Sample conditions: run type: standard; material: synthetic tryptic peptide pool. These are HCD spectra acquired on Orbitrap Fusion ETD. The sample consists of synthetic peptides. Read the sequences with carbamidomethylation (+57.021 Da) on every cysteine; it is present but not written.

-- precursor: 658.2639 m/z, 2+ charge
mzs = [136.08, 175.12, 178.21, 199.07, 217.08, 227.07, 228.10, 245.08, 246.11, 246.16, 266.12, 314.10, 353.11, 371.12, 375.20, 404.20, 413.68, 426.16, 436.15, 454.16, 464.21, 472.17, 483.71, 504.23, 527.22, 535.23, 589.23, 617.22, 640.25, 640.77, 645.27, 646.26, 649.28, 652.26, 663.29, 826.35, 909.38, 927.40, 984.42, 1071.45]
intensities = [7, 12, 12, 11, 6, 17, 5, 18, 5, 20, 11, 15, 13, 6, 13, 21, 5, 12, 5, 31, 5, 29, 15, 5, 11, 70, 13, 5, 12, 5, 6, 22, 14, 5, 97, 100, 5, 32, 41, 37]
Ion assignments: 175.12 = y1+ | 246.16 = y2+ | 375.20 = y3+ | 535.23 = y4+ | 663.29 = y5+ | 826.35 = y6+ | 413.68 = y6++ | 927.40 = y7+ | 464.21 = y7++ | 984.42 = y8+ | 1071.45 = y9+ | 245.08 = b2+ | 645.27 = y5-H2O+ | 646.26 = y5-NH3+ | 909.38 = y7-H2O+ | 483.71 = y8-H2O++ | 527.22 = y9-H2O++ | 227.07 = b2-H2O+ | 314.10 = b3-H2O+ | 371.12 = b4-H2O+ | 472.17 = b5-H2O+ | 217.08 = a2+ | 228.10 = SGT-H2O internal | 246.11 = SGT internal | 136.08 = imm. Y
Proposed peptides:
* EDSGTYQCEAR: 99%
Modifications: only the fixed ones | Theoretical neutral mass: 1314.5146 Da | Error: -1.1 ppm | Explained intensity: 78% | Bond coverage: 9 of 10 | Neutral mass: 1314.513 Da | Order not fixed by the main ion series: E1-D2